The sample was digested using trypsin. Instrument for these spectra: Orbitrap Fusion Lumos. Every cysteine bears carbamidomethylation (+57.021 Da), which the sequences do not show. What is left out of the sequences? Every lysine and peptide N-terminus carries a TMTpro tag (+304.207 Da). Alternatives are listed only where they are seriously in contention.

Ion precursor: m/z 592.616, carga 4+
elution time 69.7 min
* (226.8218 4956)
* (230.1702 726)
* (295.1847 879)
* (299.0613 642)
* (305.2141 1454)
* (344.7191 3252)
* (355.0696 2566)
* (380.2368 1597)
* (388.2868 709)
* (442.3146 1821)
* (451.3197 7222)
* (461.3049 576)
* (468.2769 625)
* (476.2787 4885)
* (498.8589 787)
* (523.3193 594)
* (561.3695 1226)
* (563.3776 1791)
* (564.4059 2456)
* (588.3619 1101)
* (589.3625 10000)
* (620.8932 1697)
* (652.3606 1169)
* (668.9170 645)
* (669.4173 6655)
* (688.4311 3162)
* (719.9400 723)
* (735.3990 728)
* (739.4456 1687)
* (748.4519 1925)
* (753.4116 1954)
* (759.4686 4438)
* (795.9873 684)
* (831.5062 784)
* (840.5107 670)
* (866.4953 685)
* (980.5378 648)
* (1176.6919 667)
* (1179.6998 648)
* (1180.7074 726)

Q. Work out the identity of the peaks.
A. 451.3197 [y1], 442.3146 [y2^2], 498.8589 [y3^2], 563.3776 [y4^2], 620.8932 [y5^2], 669.4173 [y6^2], 719.9400 [y7^2], 748.4519 [y8^2], 840.5107 [y10^2], 476.2787 [b2], 589.3625 [b3], 688.4311 [b4], 759.4686 [b5], 739.4456 [y8-18^2], 795.9873 [y9-18^2], 831.5062 [y10-18^2], 561.3695 [a3], 588.3619 [precursor-17^4], 305.2141 [cleaved tag]

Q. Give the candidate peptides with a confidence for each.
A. GNIVALGTPDELKK (confident)

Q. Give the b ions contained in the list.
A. b2, b3, b4 and b5.

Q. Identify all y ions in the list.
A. y1, y2, y3, y4, y5, y6, y7, y8 and y10.

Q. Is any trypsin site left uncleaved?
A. Number missed: 1, directly after K13.

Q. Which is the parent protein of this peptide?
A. ABC-type organic solvent resistance transport system ATP-binding protein (Bd3806, Q6MGW3), residues 214 to 227.